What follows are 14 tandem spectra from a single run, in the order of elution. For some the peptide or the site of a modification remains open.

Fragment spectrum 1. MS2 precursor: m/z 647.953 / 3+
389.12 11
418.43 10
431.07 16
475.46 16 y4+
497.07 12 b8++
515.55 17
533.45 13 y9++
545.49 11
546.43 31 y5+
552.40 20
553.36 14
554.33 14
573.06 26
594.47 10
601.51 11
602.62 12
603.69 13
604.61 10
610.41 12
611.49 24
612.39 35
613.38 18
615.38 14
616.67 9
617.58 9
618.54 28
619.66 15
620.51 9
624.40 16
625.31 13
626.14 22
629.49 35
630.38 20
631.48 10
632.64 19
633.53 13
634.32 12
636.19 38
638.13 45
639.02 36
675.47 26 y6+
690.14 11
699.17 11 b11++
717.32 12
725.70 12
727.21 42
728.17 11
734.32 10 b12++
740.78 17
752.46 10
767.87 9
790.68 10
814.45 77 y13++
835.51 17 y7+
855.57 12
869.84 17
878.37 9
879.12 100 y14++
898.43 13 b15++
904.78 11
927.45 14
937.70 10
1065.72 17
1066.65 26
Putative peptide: ANEFRVC(cam)DDC(cam)Q(deam)ATNIK [0.98]
Formula: C78H124N24O30S2
Intensity explained: 27%
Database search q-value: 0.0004
Protein: UPF0741 protein YwzC (ywzC, O32280)
Species: Bacillus subtilis

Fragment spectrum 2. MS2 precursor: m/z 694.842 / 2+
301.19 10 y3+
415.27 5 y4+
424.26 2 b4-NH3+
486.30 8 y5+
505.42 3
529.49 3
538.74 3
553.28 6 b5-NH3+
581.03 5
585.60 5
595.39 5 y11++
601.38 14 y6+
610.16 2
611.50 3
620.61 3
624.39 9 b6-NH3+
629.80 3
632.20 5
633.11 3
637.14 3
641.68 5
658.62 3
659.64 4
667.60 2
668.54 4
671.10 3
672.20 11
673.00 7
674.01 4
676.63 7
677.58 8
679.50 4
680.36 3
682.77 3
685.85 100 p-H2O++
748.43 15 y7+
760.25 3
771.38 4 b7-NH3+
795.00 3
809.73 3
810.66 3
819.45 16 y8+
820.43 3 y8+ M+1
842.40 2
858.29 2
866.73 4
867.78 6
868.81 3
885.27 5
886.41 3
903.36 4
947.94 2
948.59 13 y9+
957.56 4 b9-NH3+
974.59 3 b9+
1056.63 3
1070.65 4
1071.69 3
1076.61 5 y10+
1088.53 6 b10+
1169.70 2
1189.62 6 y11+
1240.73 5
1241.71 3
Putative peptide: QALQQ(deam)AFDANPGK [0.90]; else QALQ(deam)QAFDANPGK [0.10]
Formula: C60H93N17O21
Intensity explained: 57%
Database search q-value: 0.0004
Protein: Uncharacterized protein YqkB (yqkB, P54565)
Species: Bacillus subtilis

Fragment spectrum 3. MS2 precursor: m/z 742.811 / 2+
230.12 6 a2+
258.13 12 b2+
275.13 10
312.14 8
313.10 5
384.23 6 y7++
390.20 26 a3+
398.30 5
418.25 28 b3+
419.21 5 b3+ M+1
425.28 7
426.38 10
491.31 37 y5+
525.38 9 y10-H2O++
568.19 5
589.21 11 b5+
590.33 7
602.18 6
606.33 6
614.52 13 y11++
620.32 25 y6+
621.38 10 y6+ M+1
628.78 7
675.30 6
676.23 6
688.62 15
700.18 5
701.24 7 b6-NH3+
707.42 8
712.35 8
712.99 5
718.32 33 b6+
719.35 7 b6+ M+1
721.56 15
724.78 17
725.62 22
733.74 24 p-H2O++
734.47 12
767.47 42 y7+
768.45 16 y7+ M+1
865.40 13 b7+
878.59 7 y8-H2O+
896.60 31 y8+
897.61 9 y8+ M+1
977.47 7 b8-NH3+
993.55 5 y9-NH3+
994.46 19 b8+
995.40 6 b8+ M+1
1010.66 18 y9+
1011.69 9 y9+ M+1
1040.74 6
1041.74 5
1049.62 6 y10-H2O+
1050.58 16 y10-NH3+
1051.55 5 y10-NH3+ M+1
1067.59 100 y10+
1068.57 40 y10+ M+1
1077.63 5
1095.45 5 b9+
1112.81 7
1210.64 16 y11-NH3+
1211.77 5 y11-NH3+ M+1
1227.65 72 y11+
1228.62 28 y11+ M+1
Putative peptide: (+26)-C(cam)AC(cam)GNEFETGSVK [0.90]
Intensity explained: 77%
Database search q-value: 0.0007
Protein: Large ribosomal subunit protein bL31 (rpmE, Q03223)
Species: Bacillus subtilis

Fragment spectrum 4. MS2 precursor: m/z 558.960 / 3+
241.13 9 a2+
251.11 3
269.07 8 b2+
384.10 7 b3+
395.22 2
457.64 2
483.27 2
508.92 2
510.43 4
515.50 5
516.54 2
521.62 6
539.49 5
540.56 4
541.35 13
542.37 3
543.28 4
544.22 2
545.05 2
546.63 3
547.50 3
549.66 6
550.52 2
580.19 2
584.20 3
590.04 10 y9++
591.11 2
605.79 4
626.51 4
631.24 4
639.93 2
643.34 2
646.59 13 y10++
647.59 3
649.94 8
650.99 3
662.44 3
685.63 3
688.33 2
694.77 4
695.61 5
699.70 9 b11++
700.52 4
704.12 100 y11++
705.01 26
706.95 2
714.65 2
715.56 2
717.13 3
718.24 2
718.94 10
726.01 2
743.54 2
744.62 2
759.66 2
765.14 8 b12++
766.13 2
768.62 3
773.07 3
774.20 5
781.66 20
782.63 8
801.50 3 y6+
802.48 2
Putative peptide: (+26)-IEDLTYLHRMVMK [0.70]

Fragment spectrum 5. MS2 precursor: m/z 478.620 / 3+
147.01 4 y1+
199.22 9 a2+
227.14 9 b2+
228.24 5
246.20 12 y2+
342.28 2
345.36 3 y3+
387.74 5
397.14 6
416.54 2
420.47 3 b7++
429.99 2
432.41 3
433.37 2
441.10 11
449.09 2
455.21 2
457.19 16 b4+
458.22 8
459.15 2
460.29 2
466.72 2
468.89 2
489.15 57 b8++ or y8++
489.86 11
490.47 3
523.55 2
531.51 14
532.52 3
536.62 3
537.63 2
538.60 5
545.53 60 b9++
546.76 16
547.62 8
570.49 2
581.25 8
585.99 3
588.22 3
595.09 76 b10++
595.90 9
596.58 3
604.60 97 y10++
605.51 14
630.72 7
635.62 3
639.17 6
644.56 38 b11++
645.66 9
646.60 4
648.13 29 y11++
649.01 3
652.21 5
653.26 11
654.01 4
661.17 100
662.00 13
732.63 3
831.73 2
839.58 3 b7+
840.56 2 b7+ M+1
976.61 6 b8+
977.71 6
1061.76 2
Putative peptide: (+26)-ISDDIIRHIVVK [0.85]
Intensity explained: 55%
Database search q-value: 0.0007
Protein: Small ribosomal subunit protein bS6 (rpsF, P21468)
Species: Bacillus subtilis

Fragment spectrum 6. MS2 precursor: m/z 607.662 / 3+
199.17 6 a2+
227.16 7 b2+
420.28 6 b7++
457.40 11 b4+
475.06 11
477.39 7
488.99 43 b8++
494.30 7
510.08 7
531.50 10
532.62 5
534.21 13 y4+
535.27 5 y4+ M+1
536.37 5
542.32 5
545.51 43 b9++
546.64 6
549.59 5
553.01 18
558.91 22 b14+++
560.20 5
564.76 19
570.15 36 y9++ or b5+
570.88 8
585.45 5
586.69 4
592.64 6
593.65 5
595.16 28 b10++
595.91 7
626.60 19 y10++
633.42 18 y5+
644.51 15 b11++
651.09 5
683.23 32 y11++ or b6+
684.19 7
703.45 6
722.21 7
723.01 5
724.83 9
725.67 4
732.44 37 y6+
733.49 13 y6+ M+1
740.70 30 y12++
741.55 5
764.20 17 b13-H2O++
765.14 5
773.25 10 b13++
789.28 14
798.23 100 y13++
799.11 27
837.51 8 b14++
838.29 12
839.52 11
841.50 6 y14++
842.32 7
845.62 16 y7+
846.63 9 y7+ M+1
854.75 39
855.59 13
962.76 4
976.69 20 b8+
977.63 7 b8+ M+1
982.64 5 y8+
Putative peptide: (+26)-ISDDIIRHIVVKEEE [0.90]
Intensity explained: 64%
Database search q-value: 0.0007
Protein: Small ribosomal subunit protein bS6 (rpsF, P21468)
Species: Bacillus subtilis

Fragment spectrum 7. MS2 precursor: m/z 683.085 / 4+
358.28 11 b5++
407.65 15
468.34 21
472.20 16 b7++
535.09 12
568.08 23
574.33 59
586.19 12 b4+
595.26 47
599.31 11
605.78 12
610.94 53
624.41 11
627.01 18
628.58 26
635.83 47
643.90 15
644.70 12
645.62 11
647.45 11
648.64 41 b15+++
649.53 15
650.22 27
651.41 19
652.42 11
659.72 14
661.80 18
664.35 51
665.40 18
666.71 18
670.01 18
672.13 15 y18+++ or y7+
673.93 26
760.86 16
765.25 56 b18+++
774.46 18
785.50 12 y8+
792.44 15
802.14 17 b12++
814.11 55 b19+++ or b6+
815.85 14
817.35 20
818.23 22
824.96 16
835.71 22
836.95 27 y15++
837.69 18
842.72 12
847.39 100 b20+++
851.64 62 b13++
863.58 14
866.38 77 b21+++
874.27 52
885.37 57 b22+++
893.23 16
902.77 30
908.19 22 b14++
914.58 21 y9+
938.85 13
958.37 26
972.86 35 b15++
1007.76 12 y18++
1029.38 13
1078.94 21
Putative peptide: ERYHEVELC(cam)DRDVIEIVHFVGGG selected as M+1 [0.99]
Formula: C119H182N34O38S
Intensity explained: 39%
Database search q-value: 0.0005
Protein: Sulfur carrier protein ThiS (thiS, O31617)
Species: Bacillus subtilis

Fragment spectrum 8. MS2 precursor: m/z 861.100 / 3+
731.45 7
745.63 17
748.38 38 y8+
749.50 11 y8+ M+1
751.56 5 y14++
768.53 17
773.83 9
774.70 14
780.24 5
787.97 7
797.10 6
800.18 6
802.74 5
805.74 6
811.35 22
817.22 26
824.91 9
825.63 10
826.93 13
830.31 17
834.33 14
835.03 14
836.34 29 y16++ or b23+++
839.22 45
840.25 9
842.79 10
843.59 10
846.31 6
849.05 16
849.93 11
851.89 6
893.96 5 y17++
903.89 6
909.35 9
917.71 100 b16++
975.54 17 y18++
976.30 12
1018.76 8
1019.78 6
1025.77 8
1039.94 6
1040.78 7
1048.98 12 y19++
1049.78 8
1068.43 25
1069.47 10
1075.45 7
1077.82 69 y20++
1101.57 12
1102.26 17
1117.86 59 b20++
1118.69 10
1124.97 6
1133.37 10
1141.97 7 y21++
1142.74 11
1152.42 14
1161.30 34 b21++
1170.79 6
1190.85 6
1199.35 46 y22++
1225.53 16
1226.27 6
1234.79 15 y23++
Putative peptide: LANEGFYDGLTFHRVIPGFVSQGG [0.99]
Formula: C119H173N31O34
Intensity explained: 44%
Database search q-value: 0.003
Protein: Peptidyl-prolyl cis-trans isomerase B (ppiB, P35137)
Species: Bacillus subtilis

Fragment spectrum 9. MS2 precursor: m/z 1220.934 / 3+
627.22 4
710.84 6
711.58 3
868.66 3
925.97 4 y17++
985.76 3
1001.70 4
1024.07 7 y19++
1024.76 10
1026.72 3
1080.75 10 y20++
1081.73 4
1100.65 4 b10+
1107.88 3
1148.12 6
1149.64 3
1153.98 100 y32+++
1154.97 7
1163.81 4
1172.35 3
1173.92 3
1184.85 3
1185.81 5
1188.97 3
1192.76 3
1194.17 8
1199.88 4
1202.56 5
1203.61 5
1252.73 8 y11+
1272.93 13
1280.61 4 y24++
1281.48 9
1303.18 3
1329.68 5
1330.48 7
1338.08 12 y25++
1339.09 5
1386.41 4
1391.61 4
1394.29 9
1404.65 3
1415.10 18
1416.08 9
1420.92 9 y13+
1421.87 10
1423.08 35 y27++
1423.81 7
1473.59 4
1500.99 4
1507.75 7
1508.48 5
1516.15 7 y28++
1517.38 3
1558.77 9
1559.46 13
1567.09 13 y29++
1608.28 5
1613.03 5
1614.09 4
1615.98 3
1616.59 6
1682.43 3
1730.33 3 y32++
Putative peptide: ISPMVTWGIN(deam)PGM(ox)VLPVDSEVPAPESFSAEDDKK selected as M+1 [0.80]; else ISPM(ox)VTWGINPGMVLPVDSEVPAPESFSAEDDKK selected as M+2 [0.05]
Protein: 3-isopropylmalate dehydratase large subunit (leuC, P80858)
Species: Bacillus subtilis

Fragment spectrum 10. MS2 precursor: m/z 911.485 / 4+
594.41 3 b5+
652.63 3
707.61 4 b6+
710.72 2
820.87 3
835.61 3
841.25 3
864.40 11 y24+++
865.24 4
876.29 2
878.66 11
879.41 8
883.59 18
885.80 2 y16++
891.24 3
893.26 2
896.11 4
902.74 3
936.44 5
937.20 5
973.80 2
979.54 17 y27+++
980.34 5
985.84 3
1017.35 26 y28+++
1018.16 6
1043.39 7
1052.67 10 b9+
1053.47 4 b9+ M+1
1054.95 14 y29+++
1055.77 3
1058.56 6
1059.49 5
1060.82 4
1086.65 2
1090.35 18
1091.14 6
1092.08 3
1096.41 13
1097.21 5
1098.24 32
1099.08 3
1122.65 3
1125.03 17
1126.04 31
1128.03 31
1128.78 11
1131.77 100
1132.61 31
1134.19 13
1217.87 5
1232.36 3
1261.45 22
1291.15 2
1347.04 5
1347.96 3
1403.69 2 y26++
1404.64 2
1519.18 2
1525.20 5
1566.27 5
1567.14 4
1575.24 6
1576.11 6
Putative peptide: IHTELIETDSTGLYDALREQVSRFSGGPVIIPK selected as M+1 [0.75]

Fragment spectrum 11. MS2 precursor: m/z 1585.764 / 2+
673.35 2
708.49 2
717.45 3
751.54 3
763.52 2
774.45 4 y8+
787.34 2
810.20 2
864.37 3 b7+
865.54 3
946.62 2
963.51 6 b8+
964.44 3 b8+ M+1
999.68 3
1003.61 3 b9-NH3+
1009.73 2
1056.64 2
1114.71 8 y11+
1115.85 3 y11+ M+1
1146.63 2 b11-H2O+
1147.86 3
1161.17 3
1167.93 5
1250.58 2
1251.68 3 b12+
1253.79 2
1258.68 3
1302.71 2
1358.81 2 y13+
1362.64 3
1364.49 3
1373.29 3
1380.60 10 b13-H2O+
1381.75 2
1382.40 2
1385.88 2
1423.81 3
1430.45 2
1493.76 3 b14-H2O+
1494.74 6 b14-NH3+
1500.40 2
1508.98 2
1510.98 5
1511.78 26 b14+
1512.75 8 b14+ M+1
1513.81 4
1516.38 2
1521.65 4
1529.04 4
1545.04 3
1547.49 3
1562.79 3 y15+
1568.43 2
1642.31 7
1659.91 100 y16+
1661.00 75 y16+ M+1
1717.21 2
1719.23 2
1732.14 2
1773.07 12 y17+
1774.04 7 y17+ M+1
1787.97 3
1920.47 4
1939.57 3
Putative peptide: (cam)-AENYSLEVGSGSFIPGFEDQLVGLEAGAEK [0.20]; else AE(cam)NYSLEVGSGSFIPGFEDQLVGLEAGAEK [0.05]; else AENYSLE(cam)VGSGSFIPGFEDQLVGLEAGAEK [0.05]

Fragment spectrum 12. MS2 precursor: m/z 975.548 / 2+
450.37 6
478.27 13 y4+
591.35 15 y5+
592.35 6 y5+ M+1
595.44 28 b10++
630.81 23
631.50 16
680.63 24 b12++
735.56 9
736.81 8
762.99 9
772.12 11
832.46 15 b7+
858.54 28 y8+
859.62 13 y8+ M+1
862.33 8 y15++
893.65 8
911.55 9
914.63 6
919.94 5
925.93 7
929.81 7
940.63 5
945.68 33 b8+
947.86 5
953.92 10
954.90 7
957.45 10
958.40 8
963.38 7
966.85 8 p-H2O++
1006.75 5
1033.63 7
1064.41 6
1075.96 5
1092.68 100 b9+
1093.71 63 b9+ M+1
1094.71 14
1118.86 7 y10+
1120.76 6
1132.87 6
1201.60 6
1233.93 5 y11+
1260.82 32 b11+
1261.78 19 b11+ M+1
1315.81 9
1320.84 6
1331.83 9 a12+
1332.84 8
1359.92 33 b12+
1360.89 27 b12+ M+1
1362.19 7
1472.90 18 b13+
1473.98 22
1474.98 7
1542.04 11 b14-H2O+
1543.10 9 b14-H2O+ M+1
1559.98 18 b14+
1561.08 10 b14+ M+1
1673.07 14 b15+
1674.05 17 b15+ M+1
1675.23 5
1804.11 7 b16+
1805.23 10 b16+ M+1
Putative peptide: (cam)-GIIGYRDIFPAVLSLMK [0.60]

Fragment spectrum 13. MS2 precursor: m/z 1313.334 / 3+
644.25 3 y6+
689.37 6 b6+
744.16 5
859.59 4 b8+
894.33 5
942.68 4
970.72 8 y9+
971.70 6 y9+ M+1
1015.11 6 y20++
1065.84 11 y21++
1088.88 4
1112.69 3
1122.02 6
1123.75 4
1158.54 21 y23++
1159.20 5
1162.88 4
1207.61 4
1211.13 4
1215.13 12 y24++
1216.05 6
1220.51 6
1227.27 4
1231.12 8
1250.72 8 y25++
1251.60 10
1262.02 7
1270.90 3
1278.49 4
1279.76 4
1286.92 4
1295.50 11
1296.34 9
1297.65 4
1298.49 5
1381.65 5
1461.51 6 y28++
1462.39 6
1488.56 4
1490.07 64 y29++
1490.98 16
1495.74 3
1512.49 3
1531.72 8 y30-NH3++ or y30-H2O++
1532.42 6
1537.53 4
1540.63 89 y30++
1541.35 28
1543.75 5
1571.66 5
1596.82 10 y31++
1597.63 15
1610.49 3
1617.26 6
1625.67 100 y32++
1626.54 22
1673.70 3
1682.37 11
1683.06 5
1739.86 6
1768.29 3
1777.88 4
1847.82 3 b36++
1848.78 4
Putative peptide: FLEADIGITGC(cam)NFAIADTGSVSLVTNEGN(deam)GRLVSTLPK [0.30]; else FLEADIGITGC(cam)NFAIADTGSVSLVTN(deam)EGNGRLVSTLPK [0.10]

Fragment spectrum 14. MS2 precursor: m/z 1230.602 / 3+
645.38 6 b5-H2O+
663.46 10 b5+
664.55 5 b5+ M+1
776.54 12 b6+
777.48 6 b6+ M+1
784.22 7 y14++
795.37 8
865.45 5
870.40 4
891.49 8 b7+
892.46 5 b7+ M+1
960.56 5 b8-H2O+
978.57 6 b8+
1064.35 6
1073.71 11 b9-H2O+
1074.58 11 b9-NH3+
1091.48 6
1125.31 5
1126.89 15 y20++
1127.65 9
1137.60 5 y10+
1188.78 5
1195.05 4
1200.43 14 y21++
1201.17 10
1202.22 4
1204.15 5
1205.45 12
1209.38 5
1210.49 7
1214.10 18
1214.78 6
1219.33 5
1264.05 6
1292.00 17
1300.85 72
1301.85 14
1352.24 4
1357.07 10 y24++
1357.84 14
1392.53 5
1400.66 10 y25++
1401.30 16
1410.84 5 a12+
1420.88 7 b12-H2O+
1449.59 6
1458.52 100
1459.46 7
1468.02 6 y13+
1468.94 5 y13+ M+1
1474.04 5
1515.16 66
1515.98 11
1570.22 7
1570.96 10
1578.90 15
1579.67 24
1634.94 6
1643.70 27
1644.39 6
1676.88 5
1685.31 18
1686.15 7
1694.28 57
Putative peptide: (+26)-MFTEQLDSIISFAEELNEVNTDNVEPTTHVLK [0.40]

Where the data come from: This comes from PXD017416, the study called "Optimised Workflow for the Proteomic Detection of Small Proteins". Organism(s): Bacillus subtilis subsp. subtilis str. 168. The protein sample was treated with trypsin for digestion. Which fragmentation method? CID. MS2 resolution: low (0.5 m/z tolerance).